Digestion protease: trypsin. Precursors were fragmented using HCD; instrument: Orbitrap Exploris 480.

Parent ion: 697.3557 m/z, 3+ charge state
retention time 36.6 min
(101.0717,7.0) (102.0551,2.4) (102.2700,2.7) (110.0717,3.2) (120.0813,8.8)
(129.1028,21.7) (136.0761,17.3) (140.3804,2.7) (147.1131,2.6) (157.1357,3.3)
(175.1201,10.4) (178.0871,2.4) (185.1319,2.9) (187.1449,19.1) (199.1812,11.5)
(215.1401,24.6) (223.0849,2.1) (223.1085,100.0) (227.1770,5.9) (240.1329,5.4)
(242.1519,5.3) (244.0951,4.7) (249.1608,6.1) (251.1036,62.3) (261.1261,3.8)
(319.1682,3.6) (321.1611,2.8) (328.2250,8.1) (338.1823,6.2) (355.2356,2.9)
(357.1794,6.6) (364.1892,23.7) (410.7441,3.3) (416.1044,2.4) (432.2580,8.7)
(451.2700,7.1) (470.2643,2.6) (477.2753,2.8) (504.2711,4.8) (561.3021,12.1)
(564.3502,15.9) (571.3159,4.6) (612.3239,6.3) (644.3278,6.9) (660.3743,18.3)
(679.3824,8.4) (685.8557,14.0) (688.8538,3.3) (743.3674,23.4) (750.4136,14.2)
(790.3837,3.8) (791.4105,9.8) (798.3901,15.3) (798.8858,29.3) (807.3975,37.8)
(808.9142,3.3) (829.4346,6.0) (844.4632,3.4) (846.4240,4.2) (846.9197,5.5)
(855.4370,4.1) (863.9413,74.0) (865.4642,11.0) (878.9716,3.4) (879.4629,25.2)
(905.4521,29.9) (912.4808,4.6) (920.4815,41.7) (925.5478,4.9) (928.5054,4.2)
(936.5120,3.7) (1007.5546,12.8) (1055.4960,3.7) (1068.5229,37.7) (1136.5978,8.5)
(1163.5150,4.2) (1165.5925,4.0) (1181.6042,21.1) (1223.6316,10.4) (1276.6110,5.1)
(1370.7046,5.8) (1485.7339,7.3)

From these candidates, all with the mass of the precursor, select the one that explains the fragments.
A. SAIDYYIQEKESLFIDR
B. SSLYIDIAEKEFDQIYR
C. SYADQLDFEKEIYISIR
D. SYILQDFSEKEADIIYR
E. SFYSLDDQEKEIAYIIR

D
The b and y ions that match come to 6 for A, 3 for B, 3 for C, 21 for D and 2 for E.

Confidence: 0.99
Ions assigned: a2 = 223.1085, y14²⁺ = 863.9413, b2 = 251.1036, y15²⁺ = 920.4815, y13²⁺ = 807.3975, y13-NH3²⁺ = 798.8858, y7 = 879.4629, b3 = 364.1892, y12²⁺ = 743.3674, imm Y = 136.0761, y4 = 564.3502, y13-H2O²⁺ = 798.3901, y6 = 750.4136, y11²⁺ = 685.8557, y8 = 1007.5546, internal-IL-CO = 199.1812, y1 = 175.1201, y10 = 1223.6316, imm F = 120.0813, y9 = 1136.5978, y5 = 679.3824, y12 = 1485.7339, y3 = 451.2700, imm Q = 101.0717, internal-LQD = 357.1794, y10²⁺ = 612.3239, y2 = 338.1823, internal-IL = 227.1770, y11 = 1370.7046, internal-LQ = 242.1519, internal-QD = 244.0951, y14-NH3²⁺ = 855.4370, internal-ILQ = 355.2356, y2-NH3 = 321.1611, b4 = 477.2753, internal-ILQD = 470.2643, imm E = 102.0551